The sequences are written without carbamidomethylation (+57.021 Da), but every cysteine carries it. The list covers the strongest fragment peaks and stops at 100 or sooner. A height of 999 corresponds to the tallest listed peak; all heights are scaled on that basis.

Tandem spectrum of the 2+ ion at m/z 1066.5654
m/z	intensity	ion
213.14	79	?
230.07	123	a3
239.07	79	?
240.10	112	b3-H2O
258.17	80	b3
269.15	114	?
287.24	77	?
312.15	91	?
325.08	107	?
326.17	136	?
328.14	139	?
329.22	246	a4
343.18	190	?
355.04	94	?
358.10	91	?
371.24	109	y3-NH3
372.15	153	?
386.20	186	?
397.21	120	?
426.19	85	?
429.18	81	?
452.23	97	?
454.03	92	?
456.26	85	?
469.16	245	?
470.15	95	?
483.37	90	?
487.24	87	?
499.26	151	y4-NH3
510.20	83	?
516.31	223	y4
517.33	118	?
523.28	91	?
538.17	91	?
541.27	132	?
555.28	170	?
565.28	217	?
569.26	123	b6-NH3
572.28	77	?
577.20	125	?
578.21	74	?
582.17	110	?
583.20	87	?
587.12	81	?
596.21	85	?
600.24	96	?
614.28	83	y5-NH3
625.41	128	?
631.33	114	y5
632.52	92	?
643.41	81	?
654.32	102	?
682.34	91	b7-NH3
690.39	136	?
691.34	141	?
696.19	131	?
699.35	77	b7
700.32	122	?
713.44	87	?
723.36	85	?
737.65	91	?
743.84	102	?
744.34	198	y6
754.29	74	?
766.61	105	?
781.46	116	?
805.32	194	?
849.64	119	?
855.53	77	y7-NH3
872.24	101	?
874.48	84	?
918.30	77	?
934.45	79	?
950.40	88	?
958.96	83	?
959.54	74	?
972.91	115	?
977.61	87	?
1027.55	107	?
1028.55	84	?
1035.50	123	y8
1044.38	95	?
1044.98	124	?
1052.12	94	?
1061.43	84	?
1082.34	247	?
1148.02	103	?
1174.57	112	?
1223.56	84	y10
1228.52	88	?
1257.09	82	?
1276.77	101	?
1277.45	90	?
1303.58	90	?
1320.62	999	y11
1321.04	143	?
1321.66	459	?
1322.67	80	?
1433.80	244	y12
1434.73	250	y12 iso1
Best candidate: VTGVNDILPSTYQIDQQIK
Confidence: secure, 98%
Mods: none | Molecular formula: C94H154N24O32 | Precursor mass error: +0.1 ppm | Intensity explained: 28% | Bonds covered: 8 of 18 | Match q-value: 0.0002 | From protein: Histidine--tRNA ligase (hisS, Q118Q2) | Taxon: Trichodesmium erythraeum | Measured neutral mass: 2131.116 Da | Stretches of unproven order: V1-G3, V4-I7, S10-T11, Y12-Q13, Q16-K19

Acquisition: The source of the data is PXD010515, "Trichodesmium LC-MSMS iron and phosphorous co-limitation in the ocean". The material is from Trichodesmium erythraeum IMS101. The sample: strain: IMS101. The digestion used trypsin. Measurements were performed with Orbitrap Fusion as the instrument. Fragment tolerance: 0.5 m/z.